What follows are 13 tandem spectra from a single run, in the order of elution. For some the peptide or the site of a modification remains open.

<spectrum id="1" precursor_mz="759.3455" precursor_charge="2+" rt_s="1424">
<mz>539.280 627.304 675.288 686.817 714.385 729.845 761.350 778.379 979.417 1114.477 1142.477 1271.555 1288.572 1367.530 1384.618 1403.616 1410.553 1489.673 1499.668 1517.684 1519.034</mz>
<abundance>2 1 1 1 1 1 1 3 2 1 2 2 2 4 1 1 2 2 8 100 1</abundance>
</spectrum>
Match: SRTEAESW(diox)YQTK (40%)
What each peak is: 539.280 is y4; 761.350 is b7; 979.417 is b8; 1142.477 is b9; 1114.477 is a9; 1517.684 is prec

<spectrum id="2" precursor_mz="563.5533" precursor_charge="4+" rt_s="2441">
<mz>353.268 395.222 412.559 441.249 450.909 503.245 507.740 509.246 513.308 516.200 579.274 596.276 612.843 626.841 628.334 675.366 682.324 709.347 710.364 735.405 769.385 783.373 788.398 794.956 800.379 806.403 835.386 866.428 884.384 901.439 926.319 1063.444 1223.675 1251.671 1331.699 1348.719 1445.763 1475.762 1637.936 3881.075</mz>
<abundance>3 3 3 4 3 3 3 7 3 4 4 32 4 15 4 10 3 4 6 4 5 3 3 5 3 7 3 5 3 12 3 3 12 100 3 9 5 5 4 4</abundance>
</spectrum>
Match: KREEAPSLRP(ox)APPPISGGGYR (15%); alternatively KREEAP(ox)SLRPAPPPISGGGYR (15%)
Too few site-determining ions to place the modification firmly.
What each peak is (best match): 509.246 is y5; 596.276 is y6; 709.347 is y7; 806.403 is y8; 1251.671 is b11; 1348.719 is b12; 1445.763 is b13; 788.398 is y8-H2O; 1331.699 is b12-NH3; 1637.936 is b15-H2O; 1223.675 is a11; 395.222 is int(PPIS)

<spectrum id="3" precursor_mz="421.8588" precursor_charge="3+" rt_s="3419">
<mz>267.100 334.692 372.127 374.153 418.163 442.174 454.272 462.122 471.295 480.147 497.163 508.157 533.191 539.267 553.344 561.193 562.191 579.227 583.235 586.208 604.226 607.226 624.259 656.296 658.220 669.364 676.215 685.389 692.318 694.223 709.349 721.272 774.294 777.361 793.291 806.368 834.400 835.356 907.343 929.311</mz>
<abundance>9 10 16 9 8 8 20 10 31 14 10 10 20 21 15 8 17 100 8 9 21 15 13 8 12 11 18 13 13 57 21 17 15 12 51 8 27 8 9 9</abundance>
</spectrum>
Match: no reliable match

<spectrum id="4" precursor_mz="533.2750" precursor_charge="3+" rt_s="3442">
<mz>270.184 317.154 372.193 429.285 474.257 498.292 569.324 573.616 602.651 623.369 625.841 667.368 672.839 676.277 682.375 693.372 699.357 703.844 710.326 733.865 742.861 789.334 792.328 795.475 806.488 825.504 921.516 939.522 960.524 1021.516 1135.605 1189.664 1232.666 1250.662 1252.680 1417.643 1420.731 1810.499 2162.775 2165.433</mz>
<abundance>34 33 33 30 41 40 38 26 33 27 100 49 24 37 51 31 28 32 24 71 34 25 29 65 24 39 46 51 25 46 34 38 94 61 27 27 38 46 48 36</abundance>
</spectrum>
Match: unidentified

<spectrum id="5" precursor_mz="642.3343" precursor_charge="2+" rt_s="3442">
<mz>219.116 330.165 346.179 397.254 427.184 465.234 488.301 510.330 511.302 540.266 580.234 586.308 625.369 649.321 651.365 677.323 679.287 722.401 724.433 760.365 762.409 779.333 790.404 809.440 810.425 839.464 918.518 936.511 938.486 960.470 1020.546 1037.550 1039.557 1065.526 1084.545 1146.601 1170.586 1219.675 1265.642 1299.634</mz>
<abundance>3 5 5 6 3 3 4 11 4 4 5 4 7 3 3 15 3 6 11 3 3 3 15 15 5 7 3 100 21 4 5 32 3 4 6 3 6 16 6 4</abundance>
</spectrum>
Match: ISM(ox)PDVDLHLK (40%)
What each peak is: 397.254 is y3; 510.330 is y4; 625.369 is y5; 724.433 is y6; 839.464 is y7; 936.511 is y8; 1170.586 is y10; 918.518 is y8-H2O; 1065.526 is y9-H2O; 960.470 is b9-CH4SO; 427.184 is int(PDVD); 540.266 is int(PDVDL); 677.323 is int(PDVDLH)

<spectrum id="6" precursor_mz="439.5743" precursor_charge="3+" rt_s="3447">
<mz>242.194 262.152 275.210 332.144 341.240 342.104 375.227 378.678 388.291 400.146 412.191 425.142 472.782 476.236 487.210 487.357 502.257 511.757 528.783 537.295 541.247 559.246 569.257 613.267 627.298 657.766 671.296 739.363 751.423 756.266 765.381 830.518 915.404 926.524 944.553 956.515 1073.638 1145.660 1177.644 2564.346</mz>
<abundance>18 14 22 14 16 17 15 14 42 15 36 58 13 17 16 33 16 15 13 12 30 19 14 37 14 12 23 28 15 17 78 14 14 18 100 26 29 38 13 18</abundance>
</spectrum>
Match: TAAEND(-h2o)FVVLKK (85%)
Theoretical neutral mass: 1315.7136 Da
Error: -9.5 ppm
Bond coverage: 6 of 11
From protein: Keratin, type II cytoskeletal 4 (KRT4, P19013)
Residues: 235-246
Order not shown by the fragments: T1-A3, D6-V8
What each peak is: 275.210 is y2; 388.291 is y3; 487.357 is y4; 830.518 is y7; 944.553 is y8; 472.782 is y8 2+; 537.295 is y9 2+; 487.210 is b5; 528.783 is y9-NH3 2+

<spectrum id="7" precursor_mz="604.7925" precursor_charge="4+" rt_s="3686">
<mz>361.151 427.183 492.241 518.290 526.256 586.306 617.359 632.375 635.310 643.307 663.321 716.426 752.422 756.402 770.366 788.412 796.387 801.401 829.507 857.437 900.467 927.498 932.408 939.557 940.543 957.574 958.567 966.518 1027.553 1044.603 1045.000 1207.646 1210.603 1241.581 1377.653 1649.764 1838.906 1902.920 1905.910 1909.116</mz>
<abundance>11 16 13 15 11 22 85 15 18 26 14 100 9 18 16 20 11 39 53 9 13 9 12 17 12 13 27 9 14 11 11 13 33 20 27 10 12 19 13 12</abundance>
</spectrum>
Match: not identified

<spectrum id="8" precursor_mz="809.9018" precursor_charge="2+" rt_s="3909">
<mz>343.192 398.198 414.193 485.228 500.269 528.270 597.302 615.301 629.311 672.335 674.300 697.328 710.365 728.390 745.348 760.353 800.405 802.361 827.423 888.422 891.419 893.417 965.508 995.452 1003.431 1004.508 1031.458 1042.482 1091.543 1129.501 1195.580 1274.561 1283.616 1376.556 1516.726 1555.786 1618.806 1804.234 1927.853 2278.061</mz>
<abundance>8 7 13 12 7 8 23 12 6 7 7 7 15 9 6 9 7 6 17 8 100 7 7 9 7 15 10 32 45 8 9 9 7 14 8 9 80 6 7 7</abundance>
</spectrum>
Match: no confident match

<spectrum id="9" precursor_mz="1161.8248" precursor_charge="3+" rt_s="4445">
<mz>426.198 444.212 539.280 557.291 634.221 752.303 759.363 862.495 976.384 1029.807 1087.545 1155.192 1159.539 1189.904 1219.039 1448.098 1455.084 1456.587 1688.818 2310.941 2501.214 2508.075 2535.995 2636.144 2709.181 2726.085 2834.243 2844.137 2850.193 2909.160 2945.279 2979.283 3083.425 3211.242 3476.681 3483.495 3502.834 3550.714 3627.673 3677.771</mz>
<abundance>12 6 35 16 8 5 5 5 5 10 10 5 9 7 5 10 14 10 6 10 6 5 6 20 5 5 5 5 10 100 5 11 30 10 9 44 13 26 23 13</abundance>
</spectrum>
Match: DNLTLW(ox)TSDM(ox)QGDGEEQNKEALQDVEDENQ (40%)
What each peak is: 634.221 is y5; 976.384 is y8; 444.212 is b4; 557.291 is b5; 759.363 is b6; 2508.075 is b22; 2636.144 is b23; 2850.193 is b25; 2979.283 is b26; 2909.160 is y25-H2O; 1455.084 is y25-H2O 2+; 426.198 is b4-H2O; 539.280 is b5-H2O

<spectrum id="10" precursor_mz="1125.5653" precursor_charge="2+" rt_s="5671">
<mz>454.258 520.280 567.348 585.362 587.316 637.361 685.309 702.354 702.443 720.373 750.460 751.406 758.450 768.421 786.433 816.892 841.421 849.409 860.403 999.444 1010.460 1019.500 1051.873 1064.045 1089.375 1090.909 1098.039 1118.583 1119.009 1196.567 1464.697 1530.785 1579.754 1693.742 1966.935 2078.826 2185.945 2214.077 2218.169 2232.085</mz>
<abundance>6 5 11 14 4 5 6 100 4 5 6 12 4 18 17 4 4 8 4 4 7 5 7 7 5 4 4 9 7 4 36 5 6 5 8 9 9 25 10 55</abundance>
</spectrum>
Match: IVASTLSNPELFEEW(ox)TGNVK (30%)
What each peak is: 720.373 is y6; 849.409 is y7; 1464.697 is y12; 1966.935 is y17; 1019.500 is y18 2+; 585.362 is b6; 786.433 is b8; 1530.785 is b14; 702.354 is y6-H2O; 454.258 is b5-H2O; 567.348 is b6-H2O; 768.421 is b8-H2O

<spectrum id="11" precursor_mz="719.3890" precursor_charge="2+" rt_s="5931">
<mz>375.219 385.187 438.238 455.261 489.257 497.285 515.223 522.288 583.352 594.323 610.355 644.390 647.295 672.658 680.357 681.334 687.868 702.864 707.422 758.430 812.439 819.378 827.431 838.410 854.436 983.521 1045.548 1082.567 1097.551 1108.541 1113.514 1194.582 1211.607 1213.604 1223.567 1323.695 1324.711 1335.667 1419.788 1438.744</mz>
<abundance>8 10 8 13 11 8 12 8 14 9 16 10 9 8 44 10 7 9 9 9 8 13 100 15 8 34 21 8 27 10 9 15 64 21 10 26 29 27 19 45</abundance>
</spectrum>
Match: LLNNK(fo)FASFIDK (90%)
Theoretical neutral mass: 1436.7664 Da
Error: -2.0 ppm
Bond coverage: 8 of 11
From protein: Keratin, type II cytoskeletal 4 (KRT4, P19013)
Residues: 143-154
Order not shown by the fragments: A7-S8, I10-K12
What each peak is: 375.219 is y3; 522.288 is y4; 680.357 is y6; 827.431 is y7; 983.521 is y8; 1097.551 is y9; 1211.607 is y10; 1324.711 is y11; 455.261 is b4; 758.430 is b6; 1194.582 is y10-NH3; 438.238 is b4-NH3; 594.323 is b5-NH3; 812.439 is b7-NH3; 1045.548 is b9-H2O

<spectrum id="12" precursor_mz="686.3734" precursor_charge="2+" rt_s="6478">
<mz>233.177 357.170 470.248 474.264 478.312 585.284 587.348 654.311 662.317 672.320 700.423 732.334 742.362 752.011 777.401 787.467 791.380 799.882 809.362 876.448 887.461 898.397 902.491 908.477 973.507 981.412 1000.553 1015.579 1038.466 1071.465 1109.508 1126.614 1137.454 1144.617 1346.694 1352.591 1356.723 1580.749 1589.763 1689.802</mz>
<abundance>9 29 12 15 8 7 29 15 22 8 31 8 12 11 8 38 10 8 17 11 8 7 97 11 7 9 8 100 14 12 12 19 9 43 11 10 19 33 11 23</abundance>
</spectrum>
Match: unknown

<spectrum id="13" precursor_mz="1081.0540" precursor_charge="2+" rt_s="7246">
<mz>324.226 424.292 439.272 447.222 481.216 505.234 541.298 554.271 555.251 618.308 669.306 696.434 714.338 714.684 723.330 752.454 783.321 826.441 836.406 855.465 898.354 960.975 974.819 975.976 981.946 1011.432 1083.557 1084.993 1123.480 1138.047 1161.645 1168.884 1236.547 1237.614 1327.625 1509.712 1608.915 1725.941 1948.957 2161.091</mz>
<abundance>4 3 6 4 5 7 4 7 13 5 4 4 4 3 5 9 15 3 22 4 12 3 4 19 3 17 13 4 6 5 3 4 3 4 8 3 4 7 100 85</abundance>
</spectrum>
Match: LVPLLDTGDIIIDGGN(deam)SEYR (40%)
What each peak is: 783.321 is y7; 898.354 is y8; 1011.432 is y9; 1237.614 is y11; 1948.957 is y18; 752.454 is b7; 2161.091 is prec; 324.226 is int(PLL)

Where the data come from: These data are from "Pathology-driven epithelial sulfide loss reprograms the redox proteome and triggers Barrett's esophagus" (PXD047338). Source organism: Homo sapiens. Experimental condition: material: esophageal biopsy. Digestion was done with trypsin. The instrument was timsTOF Pro 2.